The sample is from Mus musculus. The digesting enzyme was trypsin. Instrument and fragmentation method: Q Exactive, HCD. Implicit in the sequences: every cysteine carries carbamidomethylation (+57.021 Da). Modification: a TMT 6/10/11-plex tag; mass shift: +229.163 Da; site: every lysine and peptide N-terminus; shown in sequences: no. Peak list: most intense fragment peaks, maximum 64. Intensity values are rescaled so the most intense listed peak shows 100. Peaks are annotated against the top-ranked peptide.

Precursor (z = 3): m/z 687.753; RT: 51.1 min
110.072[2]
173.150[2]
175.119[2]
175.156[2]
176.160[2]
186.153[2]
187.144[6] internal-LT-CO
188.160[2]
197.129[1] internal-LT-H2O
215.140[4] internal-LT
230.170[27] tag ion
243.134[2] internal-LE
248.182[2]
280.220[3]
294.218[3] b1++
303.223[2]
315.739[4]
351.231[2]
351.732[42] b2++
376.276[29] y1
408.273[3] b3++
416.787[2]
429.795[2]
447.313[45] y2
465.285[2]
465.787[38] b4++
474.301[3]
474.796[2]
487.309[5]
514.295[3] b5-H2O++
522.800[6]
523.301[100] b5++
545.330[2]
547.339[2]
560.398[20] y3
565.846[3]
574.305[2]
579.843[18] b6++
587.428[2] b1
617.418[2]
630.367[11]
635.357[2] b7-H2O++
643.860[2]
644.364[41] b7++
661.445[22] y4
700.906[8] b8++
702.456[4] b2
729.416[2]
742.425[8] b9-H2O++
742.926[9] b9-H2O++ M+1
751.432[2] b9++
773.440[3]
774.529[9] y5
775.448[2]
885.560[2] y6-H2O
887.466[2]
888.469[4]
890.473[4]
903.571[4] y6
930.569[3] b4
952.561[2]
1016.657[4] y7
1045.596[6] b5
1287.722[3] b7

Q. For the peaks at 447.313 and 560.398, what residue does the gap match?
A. gap=113.085; residue=leucine or isoleucine (L/I); residue mass=113.084

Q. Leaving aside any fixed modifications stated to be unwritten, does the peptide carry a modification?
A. No modification to report.

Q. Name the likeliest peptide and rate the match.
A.
* KDIDDLELTLAK (prob. 99%)

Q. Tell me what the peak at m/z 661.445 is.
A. The ion y4 gives the peak at m/z 661.445; it corresponds to the last 4 residues (TLAK), charge 1+.

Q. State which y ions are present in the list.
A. y1, y2, y3, y4, y5, y6 and y7.

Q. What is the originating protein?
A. Myosin-2 (Myh2, G3UW82), residues 959 to 970; number of other genes with the same peptide: 6.

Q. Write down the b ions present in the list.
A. b1, b2, b3, b4, b5, b6, b7, b8 and b9.